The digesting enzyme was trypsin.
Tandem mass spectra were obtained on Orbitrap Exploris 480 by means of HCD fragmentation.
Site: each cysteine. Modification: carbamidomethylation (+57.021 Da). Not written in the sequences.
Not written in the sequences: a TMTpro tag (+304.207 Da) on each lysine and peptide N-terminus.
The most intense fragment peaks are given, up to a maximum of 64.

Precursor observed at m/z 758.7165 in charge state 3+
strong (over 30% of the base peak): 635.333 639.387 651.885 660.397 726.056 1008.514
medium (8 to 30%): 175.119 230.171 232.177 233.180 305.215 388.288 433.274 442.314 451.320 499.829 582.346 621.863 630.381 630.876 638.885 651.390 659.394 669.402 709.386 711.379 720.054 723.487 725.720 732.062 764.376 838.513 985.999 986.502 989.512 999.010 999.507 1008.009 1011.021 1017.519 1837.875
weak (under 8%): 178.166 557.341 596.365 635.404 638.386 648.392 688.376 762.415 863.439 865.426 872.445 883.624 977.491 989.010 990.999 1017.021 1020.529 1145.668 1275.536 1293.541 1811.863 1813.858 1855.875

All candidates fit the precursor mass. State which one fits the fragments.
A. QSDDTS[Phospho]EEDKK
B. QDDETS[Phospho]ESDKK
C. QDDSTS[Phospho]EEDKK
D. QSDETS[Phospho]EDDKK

(D)
Looking at matched b and y ions, we get 6 for A, 5 for B, 5 for C and 10 for D.

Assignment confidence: 0.98
Labelled peaks: p-H3PO4+++ (726.06), b3 (635.33), intact tag (305.22), y1 (451.32), y2++ (442.31), b1 (433.27), b4 (764.38), y3++ (499.83), y5++ (621.86), y10-H3PO4++ (872.45), y2 (883.62), b5 (865.43), y4++ (557.34), b9-H3PO4 (1293.54)